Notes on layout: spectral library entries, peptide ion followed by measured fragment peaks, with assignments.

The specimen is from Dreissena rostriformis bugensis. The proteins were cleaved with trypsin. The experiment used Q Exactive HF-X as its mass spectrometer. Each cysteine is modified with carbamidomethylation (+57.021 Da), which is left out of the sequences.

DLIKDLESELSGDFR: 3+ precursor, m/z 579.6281
102.055 23 imm. E
120.081 8 imm. F
129.102 12
136.076 3
157.133 3
158.093 3 y1-NH3
170.043 3
173.128 3
175.119 12 y1
175.665 3
183.113 6
189.087 7 ES-CO internal
190.054 3
190.098 3
197.128 3
199.071 6 ES-H2O internal
201.123 47 a2
215.139 4 LE-CO internal
217.082 12 ES internal
229.118 21 b2
242.187 4 IK internal
243.134 3 LE internal
260.085 3 SGD internal
305.160 7 y2-NH3
319.094 4
322.187 100 y2
330.163 3 LES internal
342.202 6 b3
355.073 4
357.070 4
357.212 6 IKD internal
410.074 6
410.132 4
427.185 4
437.214 6 y3
486.257 10 KDLE internal
494.236 24 y4
564.241 4 y5-NH3
567.309 5 b5-H2O
570.333 3
573.284 6
581.267 75 y5
585.326 8 b5
599.336 5
677.335 3
684.319 4
694.350 28 y6
698.404 8 b6
702.335 9
797.402 4
805.383 5 y7-H2O
823.386 3 y7
827.450 9 b7
896.479 6 b8-H2O
910.424 9 y8
914.475 4 b8
1025.510 5 b9-H2O
1043.524 8 b9
Certainty: 0.99